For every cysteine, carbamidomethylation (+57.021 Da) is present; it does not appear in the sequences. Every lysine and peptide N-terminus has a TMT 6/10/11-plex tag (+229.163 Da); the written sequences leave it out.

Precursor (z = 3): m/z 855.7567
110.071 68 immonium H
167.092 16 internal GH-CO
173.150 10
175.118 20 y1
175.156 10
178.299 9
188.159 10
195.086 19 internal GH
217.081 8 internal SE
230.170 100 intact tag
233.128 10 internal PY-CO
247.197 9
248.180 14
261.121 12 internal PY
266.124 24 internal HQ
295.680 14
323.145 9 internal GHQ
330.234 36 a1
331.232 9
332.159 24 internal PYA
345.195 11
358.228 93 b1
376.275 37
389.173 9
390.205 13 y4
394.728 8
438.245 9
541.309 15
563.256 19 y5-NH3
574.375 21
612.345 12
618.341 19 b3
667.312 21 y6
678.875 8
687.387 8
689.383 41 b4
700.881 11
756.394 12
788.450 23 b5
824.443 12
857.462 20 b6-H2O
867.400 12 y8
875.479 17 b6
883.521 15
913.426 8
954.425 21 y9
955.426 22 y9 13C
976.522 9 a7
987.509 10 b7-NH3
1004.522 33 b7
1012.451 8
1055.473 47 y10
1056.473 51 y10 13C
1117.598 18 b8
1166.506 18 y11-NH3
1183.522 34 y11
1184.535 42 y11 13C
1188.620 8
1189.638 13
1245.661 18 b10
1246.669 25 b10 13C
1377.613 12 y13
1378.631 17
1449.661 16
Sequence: QPYAVSELAGHQTSAESW[Trp->Kynurenin]GTGR (90%)
Modified residues: oxidation to kynurenine on W18; Molecular formula: C107[13C]4H170N31[15N]O38; Theoretical neutral mass: 2564.2458 Da; Bonds covered: 16 of 21; Order taken from the database: P2-Y3, A15-E16, S17-W18, G19-G21

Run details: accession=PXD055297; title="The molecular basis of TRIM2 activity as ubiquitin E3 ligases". Species in the dataset: Homo sapiens and Mus musculus. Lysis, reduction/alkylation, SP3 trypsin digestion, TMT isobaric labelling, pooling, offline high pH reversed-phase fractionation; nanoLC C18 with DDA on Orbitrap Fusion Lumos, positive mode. Conditions of this sample: method: TMT isobaric labelling, high pH reversed-phase fractionation, nanoLC-MS/MS DDA; fraction: fraction 10. The proteins had been digested by trypsin. Fragmentation was done with HCD.